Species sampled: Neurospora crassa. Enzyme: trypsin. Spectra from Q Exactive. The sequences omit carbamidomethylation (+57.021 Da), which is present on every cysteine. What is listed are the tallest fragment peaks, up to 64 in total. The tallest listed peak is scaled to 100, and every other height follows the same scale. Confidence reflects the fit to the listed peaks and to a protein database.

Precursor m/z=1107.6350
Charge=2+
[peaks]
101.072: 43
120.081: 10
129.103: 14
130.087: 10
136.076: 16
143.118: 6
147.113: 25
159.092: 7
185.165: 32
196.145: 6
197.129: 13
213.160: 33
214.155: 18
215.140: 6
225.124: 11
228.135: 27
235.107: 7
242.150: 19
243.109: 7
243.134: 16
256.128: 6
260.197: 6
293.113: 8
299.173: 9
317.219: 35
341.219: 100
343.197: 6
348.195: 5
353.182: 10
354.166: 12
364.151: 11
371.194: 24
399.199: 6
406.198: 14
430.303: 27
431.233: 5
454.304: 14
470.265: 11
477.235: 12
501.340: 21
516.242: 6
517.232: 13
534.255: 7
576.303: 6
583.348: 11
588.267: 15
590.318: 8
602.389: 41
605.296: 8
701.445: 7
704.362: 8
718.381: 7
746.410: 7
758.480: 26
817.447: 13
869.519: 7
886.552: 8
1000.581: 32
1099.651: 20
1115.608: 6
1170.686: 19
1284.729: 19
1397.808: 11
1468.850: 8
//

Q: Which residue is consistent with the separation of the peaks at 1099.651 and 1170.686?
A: The distance between the peaks is 71.035, which fits the residue mass of alanine (A), 71.037.

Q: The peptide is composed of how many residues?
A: It contains 21 residues.

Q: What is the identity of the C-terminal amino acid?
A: Lysine, i.e. K.

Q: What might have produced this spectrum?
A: LVQIEYALNAVNQGVTALGIK
Match probability: 0.90
Also possible: none

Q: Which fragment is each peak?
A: 341.219 b3, 101.072 Q immonium, 602.389 y6, 317.219 y3, 213.160 b2, 185.165 a2, 1000.581 y10, 228.135 int(VQ), 430.303 y4, 758.480 y8, 147.113 y1, 371.194 int(QIE), 501.340 y5, 1099.651 y11, 242.150 int(QI), 1170.686 y12, 1284.729 y13, 214.155 int(QI-CO), 243.134 int(IE), 136.076 Y immonium, 454.304 b4, 129.103 y1-H2O, 406.198 int(IEY), 817.447 b7, 477.235 int(IEYA), 470.265 int(VQIE), 364.151 int(EYA), 225.124 int(IE-H2O), 1397.808 y14, 583.348 b5, 353.182 int(QIE-H2O), 130.087 y1-NH3, 299.173 int(ALN), 293.113 int(EY), 1468.850 y15, 534.255 int(QIEY), 746.410 b6, 235.107 int(YA), 243.109 int(NQ), 869.519 y9-NH3, 343.197 int(TALG), 399.199 int(NAVN), 1115.608 b10, 215.140 int(IE-CO), 260.197 y2, 348.195 int(YAL)

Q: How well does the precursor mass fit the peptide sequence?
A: Taking 1107.6283 as the calculated m/z, the error equals +6.1 ppm.

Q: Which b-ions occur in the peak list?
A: b2, b3, b4, b5, b6, b7 and b10.